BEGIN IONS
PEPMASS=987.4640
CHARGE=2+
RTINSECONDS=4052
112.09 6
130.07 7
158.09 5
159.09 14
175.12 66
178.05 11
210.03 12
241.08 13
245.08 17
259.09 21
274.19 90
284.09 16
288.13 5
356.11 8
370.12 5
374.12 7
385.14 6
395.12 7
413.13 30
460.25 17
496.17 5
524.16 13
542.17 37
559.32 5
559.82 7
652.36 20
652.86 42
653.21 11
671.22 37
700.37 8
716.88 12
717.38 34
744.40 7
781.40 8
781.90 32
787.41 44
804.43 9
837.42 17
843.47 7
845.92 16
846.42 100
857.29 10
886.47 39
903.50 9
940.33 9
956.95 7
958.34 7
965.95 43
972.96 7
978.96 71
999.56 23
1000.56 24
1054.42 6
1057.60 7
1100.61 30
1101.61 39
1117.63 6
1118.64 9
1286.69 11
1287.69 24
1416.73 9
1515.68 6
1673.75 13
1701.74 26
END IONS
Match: (-17.03)-QGDEEEWTIVSTRGEVR (confident)
Modifications: cyclisation to pyroglutamate on the N-terminus
Precursor error: +0.4 ppm
Source protein: Titin (Ttn, A2ASS6)
Position in protein: 28996-29012
Taxon: Mus musculus
Neutral mass: 1972.913 Da
Order not shown by the fragments: Q1-D3, S11-R13, G14-E15
Marked peaks:
y2+ 274.19
y1+ 175.12
y7-NH3+ 787.41
y10-NH3+ M+1 1101.61
y8-NH3+ 886.47
b5+ 542.17
b6+ 671.22
y10-NH3+ 1100.61
b4+ 413.13
y9-NH3+ M+1 1000.56
y9-NH3+ 999.56
internal-EE 259.09
y11++ 652.36
internal-DE 245.08
y4+ 460.25
y14++ 845.92
b3+ 284.09
imm. W 159.09
b5-H2O+ 524.16
internal-EE-H2O 241.08
y12++ 716.88
y11-NH3+ 1286.69
b6-H2O+ 653.21
b7+ 857.29
b8-H2O+ 940.33
y8+ 903.50
y7+ 804.43
y6-NH3+ 700.37
y13++ 781.40
internal-DEE-H2O 356.11
b4-H2O+ 395.12
b8+ 958.34
y10++ M+1 559.82
internal-DEE 374.12
imm. R-NH3 112.09
a4+ 385.14
y10+ 1117.63
internal-WT 288.13
y10++ 559.32
y1-NH3+ 158.09

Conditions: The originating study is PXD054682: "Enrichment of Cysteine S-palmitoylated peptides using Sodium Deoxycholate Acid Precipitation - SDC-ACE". The study covers Acyrthosiphon pisum and Mus musculus. The study introduces SDC-ACE, an enrichment method for S-palmitoylated peptides based on their co-precipitation with sodium deoxycholate under acidic conditions. It is applied to mouse brain, to six mouse tissues compared by TMTpro labelling, and to brains of diabetic db/db mice versus wild type. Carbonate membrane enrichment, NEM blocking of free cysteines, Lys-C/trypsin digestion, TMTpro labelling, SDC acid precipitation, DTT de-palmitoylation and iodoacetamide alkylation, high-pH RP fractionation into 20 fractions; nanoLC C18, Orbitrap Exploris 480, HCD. Protease: trypsin. Ion dissociation was performed by HCD.